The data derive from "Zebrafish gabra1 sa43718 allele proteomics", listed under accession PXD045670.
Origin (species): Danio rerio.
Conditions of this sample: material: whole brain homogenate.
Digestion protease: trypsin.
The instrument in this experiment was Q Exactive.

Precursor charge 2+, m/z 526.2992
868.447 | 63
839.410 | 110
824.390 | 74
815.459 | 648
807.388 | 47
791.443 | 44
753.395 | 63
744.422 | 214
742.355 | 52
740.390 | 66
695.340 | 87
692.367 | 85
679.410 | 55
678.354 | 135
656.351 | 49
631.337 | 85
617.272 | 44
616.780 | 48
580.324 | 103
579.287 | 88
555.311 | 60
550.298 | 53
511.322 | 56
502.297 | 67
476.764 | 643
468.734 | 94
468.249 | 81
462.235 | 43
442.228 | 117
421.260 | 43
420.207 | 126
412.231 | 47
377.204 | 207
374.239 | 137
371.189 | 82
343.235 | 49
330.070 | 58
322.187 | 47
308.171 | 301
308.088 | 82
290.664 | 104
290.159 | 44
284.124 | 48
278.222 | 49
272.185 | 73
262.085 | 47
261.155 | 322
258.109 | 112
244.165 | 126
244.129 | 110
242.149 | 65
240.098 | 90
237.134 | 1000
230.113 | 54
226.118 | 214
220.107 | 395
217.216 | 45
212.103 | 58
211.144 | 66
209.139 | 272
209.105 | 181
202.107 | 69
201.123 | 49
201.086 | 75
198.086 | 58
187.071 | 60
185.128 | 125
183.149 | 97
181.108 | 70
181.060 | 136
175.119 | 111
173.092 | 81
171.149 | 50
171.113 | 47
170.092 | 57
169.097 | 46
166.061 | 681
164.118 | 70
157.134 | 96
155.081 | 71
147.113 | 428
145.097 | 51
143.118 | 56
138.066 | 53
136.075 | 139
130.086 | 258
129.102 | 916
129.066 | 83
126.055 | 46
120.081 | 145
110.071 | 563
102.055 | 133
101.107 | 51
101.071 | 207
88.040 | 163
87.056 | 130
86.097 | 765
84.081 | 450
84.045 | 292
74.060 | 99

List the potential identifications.
1. VHALEQLNK [firm, 99%]

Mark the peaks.
imm E-18 at 84.05; imm K-17 at 84.08; imm L/I at 86.10; imm N at 87.06; imm Q at 101.07; imm K at 101.11; imm E at 102.06; imm H at 110.07; y1-18 at 129.10; y1-17 at 130.09; y1 at 147.11; int. AL-28 at 157.13; int. HA-28 at 181.11; int. AL at 185.13; int. HA at 209.11; a2 at 209.14; int. EQ-28 at 230.11; b2 at 237.13; int. EQ-18 at 240.10; int. QL at 242.15; y2-17 at 244.13; int. EQ at 258.11; y2 at 261.16; b3-18 at 290.16; b3 at 308.17; int. HAL at 322.19; int. LEQ at 371.19; y3 at 374.24; int. ALEQ at 442.23; y8-17^2 at 468.25; y8^2 at 476.76; y4 at 502.30; b5 at 550.30; y5 at 631.34; b6 at 678.35; y6 at 744.42; b7 at 791.44; y7 at 815.46

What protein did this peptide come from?
Beaded filament structural protein 2, phakinin (bfsp2, A0A286YA92), residues 102 to 110.

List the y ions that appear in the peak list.
y1, y2, y3, y4, y5, y6, y7 and y8.

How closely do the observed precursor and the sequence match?
+1.6 ppm, based on a calculated m/z of 526.2984.

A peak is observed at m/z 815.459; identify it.
m/z 815.459: y7, the last 7 residues (ALEQLNK), charge 1+.